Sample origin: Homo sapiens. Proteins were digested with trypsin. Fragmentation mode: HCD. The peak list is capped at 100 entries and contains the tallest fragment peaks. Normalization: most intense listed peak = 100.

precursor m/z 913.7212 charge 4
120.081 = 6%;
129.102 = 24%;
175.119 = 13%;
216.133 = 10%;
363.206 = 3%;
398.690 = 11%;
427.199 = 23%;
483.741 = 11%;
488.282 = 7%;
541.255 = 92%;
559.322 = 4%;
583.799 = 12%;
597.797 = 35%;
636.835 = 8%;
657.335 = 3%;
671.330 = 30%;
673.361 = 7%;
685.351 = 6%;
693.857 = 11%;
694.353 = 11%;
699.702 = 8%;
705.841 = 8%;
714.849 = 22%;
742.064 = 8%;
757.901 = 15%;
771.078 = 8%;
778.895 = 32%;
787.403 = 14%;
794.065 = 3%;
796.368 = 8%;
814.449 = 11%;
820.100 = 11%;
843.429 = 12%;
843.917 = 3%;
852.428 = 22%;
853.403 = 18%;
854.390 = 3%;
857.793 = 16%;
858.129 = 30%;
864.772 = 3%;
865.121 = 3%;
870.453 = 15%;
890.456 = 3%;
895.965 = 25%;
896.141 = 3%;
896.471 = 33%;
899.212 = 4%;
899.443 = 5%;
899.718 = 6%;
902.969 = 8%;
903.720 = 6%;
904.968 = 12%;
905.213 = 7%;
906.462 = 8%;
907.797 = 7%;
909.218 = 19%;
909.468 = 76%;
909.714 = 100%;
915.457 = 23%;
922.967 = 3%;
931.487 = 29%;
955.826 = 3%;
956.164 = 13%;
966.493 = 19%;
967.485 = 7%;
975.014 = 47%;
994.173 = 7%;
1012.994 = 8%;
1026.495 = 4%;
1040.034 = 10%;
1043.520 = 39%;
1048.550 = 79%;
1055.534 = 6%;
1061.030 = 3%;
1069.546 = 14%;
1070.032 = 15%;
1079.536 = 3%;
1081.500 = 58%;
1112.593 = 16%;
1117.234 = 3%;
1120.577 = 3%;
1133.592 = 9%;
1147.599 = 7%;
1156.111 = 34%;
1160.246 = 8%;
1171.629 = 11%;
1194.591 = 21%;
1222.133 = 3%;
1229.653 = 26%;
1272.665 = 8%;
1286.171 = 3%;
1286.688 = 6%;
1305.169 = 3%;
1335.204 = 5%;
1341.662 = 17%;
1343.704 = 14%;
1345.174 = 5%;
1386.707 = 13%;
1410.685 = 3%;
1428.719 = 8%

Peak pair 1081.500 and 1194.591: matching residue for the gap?
A gap of 113.091 fits leucine or isoleucine (L/I), residue mass 113.084.

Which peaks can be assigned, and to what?
precursor-NH3++++ M+1 = 909.714, b10++ = 541.255, y18++ = 1048.550, precursor-NH3++++ = 909.468, b10+ = 1081.500, y17++ = 975.014, y9+ = 1043.520, b11++ = 597.797, y20++ = 1156.111, y15++ M+1 = 896.471, b14++ = 778.895, y22+++ M+1 = 858.129, b12++ = 671.330, y16++ = 931.487, y21++ = 1229.653, y15++ = 895.965, y8+ = 915.457, b8++ = 427.199, b15++ = 852.428, b13++ = 714.849, b11+ = 1194.591, precursor-H2O++++ = 909.218, b8+ = 853.403, b12+ = 1341.662, y22+++ = 857.793, y19++ = 1112.593, y13++ = 757.901, b23+++ = 870.453, y23++ = 1343.704, y7+ = 787.403, b19++ = 1069.546, y1+ = 175.119, y12+ = 1386.707, b15-H2O++ = 843.429, y12++ M+1 = 694.353, y12++ = 693.857, y10+ = 1171.629, y14++ = 814.449, b7++ = 398.690, y21+++ = 820.100, b9++ = 483.741, y18-NH3++ = 1040.034, int(SK) = 216.133, b20++ = 1133.592, b7+ = 796.368, b13-H2O++ = 705.841, y20+++ = 771.078, b18++ = 1012.994, y19+++ = 742.064, y11++ = 636.835, y11+ = 1272.665, y4+ = 488.282, y6+ = 673.361, y20-NH3++ = 1147.599, b28+++ = 1055.534, imm. F = 120.081, y12-NH3++ = 685.351, y23-NH3++ = 1335.204, y5+ = 559.322, y9-NH3+ = 1026.495, y23+++ = 896.141, b25+++ = 955.826, y22++ = 1286.171, b13-H2O+ = 1410.685, b23++ = 1305.169, b19-NH3++ = 1061.030, b15-NH3++ = 843.917, b21+++ = 794.065

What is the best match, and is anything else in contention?
HRESNTAGIDIFSKFSAYIKNTKQQNNAALER 99%

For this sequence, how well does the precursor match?
The calculated m/z is 913.7211, so the error is +0.1 ppm.

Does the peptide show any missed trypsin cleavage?
4 missed: after R2, K14, K20 and K23.